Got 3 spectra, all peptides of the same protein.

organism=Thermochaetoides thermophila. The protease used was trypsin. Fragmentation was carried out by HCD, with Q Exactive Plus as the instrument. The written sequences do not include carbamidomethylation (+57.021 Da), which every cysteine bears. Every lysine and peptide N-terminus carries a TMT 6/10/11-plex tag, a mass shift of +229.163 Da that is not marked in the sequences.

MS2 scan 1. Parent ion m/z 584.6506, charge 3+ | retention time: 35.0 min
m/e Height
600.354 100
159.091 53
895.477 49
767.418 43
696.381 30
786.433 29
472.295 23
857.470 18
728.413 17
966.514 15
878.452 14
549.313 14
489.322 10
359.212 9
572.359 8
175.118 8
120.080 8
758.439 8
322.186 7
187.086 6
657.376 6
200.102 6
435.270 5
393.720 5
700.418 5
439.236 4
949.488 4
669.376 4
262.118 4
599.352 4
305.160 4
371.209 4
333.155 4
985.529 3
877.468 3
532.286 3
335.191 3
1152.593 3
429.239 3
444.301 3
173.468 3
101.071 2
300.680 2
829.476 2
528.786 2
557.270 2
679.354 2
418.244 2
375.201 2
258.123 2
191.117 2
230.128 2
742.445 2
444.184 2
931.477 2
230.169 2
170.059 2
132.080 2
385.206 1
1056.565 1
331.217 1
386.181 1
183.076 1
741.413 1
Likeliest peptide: ELQWAQAFNIFR
Certainty: 0.99
Peak assignments: 101.07 is imm Q; 120.08 is imm F; 159.09 is imm W; 175.12 is y1; 200.10 is internal AQ; 230.13 is internal WA-CO; 230.17 is intact tag; 258.12 is internal WA; 262.12 is internal FN; 305.16 is y2-NH3; 322.19 is y2; 331.22 is a1; 333.16 is internal AFN; 359.21 is b1; 375.20 is internal FNI; 386.18 is internal QWA; 418.24 is y3-NH3; 435.27 is y3; 444.30 is a2; 472.30 is b2; 532.29 is y4-NH3; 549.31 is y4; 572.36 is a3; 600.35 is b3; 679.35 is y5-NH3; 696.38 is y5; 758.44 is a4; 767.42 is y6; 786.43 is b4; 829.48 is a5; 857.47 is b5; 878.45 is y7-NH3; 895.48 is y7; 949.49 is y8-NH3; 966.51 is y8; 985.53 is b6; 1056.57 is b7; 1152.59 is y9

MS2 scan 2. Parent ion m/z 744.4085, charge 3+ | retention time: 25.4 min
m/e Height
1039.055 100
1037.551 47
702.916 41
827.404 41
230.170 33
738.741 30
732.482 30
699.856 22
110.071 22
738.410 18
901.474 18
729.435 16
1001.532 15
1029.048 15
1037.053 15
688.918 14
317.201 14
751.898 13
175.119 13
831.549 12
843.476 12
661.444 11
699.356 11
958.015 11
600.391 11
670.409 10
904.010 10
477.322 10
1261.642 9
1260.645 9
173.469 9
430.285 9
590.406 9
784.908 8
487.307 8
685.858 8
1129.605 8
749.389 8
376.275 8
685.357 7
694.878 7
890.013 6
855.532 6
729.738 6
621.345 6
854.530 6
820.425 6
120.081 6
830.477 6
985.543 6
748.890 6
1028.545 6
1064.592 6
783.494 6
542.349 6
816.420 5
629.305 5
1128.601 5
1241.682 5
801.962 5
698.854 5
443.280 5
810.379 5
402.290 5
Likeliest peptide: SIGLENFGKPTGFYSR
Certainty: 0.99
Peak assignments: 120.08 is imm F; 175.12 is y1; 230.17 is intact tag; 317.20 is b1; 402.29 is a2; 430.29 is b2; 487.31 is b3; 600.39 is b4; 621.35 is y9^2; 629.31 is y5; 694.88 is y10^2; 702.92 is b9^2; 729.44 is b5; 738.41 is p-H2O^3; 738.74 is p-NH3^3; 751.90 is y11^2; 801.96 is b11^2; 810.38 is y7-NH3; 816.42 is y12^2; 827.40 is y7; 830.48 is b12^2; 843.48 is b6; 901.47 is y14^2; 904.01 is b13^2; 958.02 is y15^2; 985.54 is b14^2; 1029.05 is b15^2; 1241.68 is y9
Looks chimeric with: NVVQIACGGMHVAALTK [z=3] - 376.28 is y1; 443.28 is b2; 477.32 is y2; 542.35 is b3; 590.41 is y3; 661.44 is y4; 670.41 is b4; 732.48 is y5; 783.49 is b5; 831.55 is y6; 854.53 is b6; 1128.60 is b9

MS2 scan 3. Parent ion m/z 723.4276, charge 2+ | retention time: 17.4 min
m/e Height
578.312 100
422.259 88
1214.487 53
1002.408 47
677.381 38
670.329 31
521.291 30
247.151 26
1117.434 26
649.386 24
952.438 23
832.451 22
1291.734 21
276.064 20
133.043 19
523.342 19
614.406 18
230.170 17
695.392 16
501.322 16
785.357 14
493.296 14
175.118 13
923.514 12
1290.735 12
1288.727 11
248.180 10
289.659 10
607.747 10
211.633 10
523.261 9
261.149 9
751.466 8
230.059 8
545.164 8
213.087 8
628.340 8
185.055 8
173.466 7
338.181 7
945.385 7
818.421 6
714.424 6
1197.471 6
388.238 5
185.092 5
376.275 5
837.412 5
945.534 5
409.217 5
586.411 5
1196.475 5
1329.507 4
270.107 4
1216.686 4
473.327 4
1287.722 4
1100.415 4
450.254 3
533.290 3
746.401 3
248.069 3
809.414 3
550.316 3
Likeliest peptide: GTLIHGDFK
Certainty: 0.99
Peak assignments: 230.17 is intact tag; 376.28 is y1; 388.24 is b2; 473.33 is a3; 501.32 is b3; 523.34 is y2; 586.41 is a4; 614.41 is b4; 677.38 is y4-H2O; 695.39 is y4; 714.42 is p-H2O^2; 751.47 is b5; 832.45 is y5; 923.51 is b7; 945.53 is y6

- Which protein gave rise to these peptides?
  Aminoglycoside phosphotransferase domain-containing protein (CTHT_0003060, G0RZI3, Chaetomium thermophilum).

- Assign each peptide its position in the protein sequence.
  SIGLENFGKPTGFYSR (150-165), GTLIHGDFK (213-221), ELQWAQAFNIFR (320-331).

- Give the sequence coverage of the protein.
  37 of 406 residues covered (9%).